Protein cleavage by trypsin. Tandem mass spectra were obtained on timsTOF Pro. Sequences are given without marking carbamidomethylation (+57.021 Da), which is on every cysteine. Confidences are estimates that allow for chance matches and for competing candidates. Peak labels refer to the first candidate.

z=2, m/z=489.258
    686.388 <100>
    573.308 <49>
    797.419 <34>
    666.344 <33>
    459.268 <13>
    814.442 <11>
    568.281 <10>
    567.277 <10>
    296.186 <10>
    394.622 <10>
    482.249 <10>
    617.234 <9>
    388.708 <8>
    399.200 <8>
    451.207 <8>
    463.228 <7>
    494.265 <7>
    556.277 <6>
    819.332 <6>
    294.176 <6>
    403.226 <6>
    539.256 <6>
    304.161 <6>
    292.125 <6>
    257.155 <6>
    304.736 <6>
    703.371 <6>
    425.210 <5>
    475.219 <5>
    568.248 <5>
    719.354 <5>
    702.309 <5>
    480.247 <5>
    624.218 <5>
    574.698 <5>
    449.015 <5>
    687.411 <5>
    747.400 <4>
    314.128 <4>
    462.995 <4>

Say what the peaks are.
459.268 -> y4; 573.308 -> y5; 686.388 -> y6; 814.442 -> y7; 292.125 -> b2; 556.277 -> y5-NH3; 797.419 -> y7-NH3; 480.247 -> precursor-H2O++

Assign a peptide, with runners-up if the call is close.
YQLNGNIR
Chance of being right: 99%

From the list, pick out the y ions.
y4, y5, y6 and y7.